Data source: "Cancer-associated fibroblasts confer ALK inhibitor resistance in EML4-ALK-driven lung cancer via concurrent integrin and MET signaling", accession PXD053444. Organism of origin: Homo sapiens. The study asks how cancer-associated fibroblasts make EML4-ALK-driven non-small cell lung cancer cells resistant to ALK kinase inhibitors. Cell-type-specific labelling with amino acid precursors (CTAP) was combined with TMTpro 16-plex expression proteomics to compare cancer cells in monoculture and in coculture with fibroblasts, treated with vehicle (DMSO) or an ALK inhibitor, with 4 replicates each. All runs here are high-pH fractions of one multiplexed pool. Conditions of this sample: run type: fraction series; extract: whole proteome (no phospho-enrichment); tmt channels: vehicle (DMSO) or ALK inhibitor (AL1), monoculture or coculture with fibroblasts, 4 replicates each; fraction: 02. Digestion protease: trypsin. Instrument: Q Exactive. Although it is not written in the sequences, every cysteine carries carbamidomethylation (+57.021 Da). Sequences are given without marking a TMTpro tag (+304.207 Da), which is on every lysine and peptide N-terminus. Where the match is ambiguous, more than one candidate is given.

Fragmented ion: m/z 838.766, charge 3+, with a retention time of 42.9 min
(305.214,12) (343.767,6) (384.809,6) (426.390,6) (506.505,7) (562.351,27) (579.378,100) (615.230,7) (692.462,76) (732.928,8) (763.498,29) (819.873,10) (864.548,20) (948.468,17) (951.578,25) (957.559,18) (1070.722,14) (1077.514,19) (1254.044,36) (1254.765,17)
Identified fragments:
579.378 y2
692.462 y3
763.498 y4
864.548 y5
951.578 y6
948.468 b6
1077.514 b7
562.351 y2-17
305.214 intact tag
Candidate: RGEGEDEVEEESTALQK - highly likely, 90%
Modified residues: only the fixed ones
Chemical formula: C92[13C]14H174N24[15N]4O41
Matched intensity: 70%
Backbone bonds with an ion: 7 of 16
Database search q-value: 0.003
Protein's organism: Homo sapiens
Order not shown by the fragments: R1-D6, V8-E11, Q16-K17